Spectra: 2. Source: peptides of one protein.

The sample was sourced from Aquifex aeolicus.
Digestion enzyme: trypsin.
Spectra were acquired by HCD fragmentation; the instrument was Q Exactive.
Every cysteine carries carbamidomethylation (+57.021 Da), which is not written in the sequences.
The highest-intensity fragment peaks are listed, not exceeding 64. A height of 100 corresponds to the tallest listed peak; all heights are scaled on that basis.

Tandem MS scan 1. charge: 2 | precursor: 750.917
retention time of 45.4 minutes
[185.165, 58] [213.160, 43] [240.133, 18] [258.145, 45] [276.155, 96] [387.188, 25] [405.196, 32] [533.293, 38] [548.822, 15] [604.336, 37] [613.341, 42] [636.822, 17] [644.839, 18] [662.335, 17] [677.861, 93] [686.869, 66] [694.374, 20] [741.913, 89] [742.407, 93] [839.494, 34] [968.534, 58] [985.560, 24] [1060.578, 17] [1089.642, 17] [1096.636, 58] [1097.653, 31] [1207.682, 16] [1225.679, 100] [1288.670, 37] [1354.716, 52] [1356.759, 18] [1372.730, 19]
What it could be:
- IVVERLEEKEEK, near certain
Marked peaks:
1225.68: b(10)
276.16: y(2)
742.41: p-NH3++
677.86: b(11)++
741.91: p-H2O++
968.53: b(8)
1096.64: b(9)
185.17: a(2)
1354.72: b(11)
258.15: y(2)-H2O
213.16: b(2)
613.34: b(10)++
533.29: y(4)
1288.67: y(10)
604.34: b(10)-H2O++
839.49: b(7)
405.20: y(3)
387.19: y(3)-H2O
694.37: y(11)++
644.84: y(10)++
662.34: y(5)
1207.68: b(10)-H2O
548.82: b(9)++

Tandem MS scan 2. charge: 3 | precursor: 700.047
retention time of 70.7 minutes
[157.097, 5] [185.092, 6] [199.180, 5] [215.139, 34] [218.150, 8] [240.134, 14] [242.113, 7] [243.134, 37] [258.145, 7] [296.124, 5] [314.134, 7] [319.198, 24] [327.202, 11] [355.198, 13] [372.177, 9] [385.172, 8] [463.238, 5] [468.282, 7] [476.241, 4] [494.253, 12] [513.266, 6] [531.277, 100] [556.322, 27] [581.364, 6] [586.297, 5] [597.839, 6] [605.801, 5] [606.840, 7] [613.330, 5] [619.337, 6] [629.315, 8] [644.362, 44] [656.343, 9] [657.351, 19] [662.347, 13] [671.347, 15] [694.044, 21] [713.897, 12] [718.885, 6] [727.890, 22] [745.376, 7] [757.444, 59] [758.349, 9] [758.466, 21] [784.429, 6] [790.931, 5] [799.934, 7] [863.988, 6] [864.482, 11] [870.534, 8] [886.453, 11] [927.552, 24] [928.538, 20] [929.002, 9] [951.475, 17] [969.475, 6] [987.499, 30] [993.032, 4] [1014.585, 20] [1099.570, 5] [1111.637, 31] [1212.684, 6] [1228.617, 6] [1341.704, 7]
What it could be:
- LEEKEEKTPSGIIIPDTAK, near certain
Marked peaks:
531.28: y(5)
757.44: y(7)
644.36: y(6)
243.13: b(2)
215.14: a(2)
1111.64: y(11)
987.50: b(8)
556.32: y(11)++
927.55: y(9)
319.20: y(3)
727.89: b(13)++
694.04: p-H2O+++
1014.59: y(10)
671.35: b(12)++
240.13: int EK-H2O
662.35: b(12)-H2O++
355.20: int PSGI
494.25: b(8)++
327.20: int KTP
886.45: b(7)
372.18: b(3)
218.15: y(2)
385.17: int PDTA
629.32: b(5)
870.53: y(8)
258.15: int EK
242.11: int PSG
799.93: y(15)++
468.28: int PSGII
314.13: int PDT
606.84: y(12)++
597.84: y(12)-H2O++
863.99: y(16)++
513.27: y(5)-H2O
581.36: int PSGIII
619.34: y(17)+++
1228.62: b(11)
784.43: b(14)++
718.89: b(13)-H2O++
185.09: int PS
1212.68: y(12)
296.12: int PDT-H2O
586.30: b(10)++
790.93: y(15)-H2O++
157.10: int PS-CO
605.80: b(11)-H2O++
993.03: y(18)++

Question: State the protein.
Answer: Co-chaperonin GroES (groES, O67942).

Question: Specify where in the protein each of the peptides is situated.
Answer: IVVERLEEKEEK (10-21), LEEKEEKTPSGIIIPDTAK (15-33).

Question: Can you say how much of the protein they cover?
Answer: The coverage comes to 24 of 122 residues, or 20%.